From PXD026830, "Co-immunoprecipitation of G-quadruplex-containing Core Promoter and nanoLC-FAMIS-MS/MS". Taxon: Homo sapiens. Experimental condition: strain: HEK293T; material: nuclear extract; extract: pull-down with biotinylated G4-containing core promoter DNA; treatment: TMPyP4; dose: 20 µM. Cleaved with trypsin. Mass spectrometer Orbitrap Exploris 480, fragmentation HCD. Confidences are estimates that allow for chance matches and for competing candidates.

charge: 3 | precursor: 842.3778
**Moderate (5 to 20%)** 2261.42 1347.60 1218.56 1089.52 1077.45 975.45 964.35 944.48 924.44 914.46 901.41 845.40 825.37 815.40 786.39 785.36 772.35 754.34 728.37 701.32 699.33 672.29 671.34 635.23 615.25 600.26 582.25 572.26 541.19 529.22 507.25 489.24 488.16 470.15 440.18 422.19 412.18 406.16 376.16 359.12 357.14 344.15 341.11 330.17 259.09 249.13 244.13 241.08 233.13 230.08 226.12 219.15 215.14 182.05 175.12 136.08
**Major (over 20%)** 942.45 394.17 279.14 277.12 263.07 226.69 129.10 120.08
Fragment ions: 120.08: imm. F; 215.14: y2-CH4SO+; 226.12: b2-H2O+; 230.08: int GGD; 241.08: int EE-H2O; 244.13: b2+; 249.13: int FE-CO; 259.09: int EE; 263.07: int DM[Oxidation]; 277.12: int FE; 279.14: y2+; 330.17: y3-CH4SO+; 344.15: int DDL; 357.14: int PSGD; 359.12: int EGGD; 376.16: y3-H2O+; 394.17: y3+; 406.16: int FEE; 422.19: b9++; 489.24: y4-H2O+; 507.25: y4+; 529.22: int PSGDTA; 582.25: b6-H2O+; 600.26: b6+; 701.32: b7+; 754.34: b8-H2O+; 772.35: b8+; 786.39: y7-CH4SO+; 825.37: b9-H2O+; 914.46: a10+; 924.44: b10-H2O+; 942.45: b10+; 1089.52: b11+; 1218.56: b12+; 1347.60: b13+
Peptide: DKPSGDTAAVFEEGGDVDDLLDM[Oxidation]I (99%)
Chemical formula: C106H165N25O44S | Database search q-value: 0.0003 | Source protein: X-ray repair cross-complementing protein 5 (XRCC5, P13010) | Position in protein: 709-732 | Observed mass: 2524.112 Da | Residues whose order the peaks leave open: D1-K2, P3-D6, G14-L20, M23-I24